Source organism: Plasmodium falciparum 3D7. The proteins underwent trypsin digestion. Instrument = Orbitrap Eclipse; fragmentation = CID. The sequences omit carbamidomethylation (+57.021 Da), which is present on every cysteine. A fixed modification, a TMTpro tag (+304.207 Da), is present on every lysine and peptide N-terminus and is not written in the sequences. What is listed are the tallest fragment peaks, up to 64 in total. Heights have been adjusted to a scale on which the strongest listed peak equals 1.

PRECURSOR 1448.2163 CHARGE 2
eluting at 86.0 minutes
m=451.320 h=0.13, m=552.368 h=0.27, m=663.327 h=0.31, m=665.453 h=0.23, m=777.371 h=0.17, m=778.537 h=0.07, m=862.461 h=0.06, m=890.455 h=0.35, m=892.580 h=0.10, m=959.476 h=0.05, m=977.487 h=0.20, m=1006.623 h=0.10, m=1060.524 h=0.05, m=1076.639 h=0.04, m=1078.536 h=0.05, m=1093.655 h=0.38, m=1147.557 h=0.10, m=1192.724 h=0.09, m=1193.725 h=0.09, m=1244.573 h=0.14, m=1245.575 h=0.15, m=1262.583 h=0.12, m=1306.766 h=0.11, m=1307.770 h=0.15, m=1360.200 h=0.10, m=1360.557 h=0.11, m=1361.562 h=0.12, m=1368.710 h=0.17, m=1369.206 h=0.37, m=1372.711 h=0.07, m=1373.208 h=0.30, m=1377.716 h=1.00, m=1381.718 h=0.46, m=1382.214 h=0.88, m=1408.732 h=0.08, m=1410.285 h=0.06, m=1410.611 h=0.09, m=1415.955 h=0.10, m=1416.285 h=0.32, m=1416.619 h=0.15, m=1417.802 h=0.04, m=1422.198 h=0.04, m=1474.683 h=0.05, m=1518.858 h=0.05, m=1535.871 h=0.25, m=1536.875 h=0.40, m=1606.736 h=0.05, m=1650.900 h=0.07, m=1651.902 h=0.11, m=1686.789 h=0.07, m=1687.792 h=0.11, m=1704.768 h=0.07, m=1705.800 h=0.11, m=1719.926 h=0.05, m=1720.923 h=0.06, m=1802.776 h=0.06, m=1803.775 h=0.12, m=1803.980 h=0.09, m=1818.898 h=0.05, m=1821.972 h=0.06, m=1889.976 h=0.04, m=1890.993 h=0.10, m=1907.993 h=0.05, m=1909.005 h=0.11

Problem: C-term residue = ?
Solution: Lysine, symbol K.

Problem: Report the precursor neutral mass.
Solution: Computed: 2894.418 Da. Method: (m/z − 1.00728) × 2.

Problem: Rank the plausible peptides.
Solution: NEDNISTS[Phospho]DTQNVSNNIITK
Posterior probability: 98%

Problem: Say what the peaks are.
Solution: y1 (451.32), y2 (552.37), b3 (663.33), y3 (665.45), b4 (777.37), y4 (778.54), a5 (862.46), b5 (890.46), y5 (892.58), b6-H2O (959.48), b6 (977.49), y6 (1006.62), b7-H2O (1060.52), b7 (1078.54), y7 (1093.66), b8-H3PO4 (1147.56), y8 (1192.72), y8 iso1 (1193.73), b9-H3PO4 (1262.58), y9 (1306.77), y9 iso1 (1307.77), b9 (1360.56), b9 iso1 (1361.56), y10-NH3 (1417.80), y11-NH3 (1518.86), y11 (1535.87), y11 iso1 (1536.88), y12 (1650.90), y12 iso1 (1651.90), y13-H3PO4 (1719.93), y13-H3PO4 iso1 (1720.92), b13 (1802.78), b13 iso1 (1803.78), y15-H3PO4 (1907.99)

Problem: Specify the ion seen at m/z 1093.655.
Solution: mz=1093.655; ion=y7; description=the last 7 residues (SNNIITK), charge 1+

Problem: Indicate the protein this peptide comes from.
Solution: RNA helicase (PF3D7_1459000, Q8IKP1), residues 184 to 203.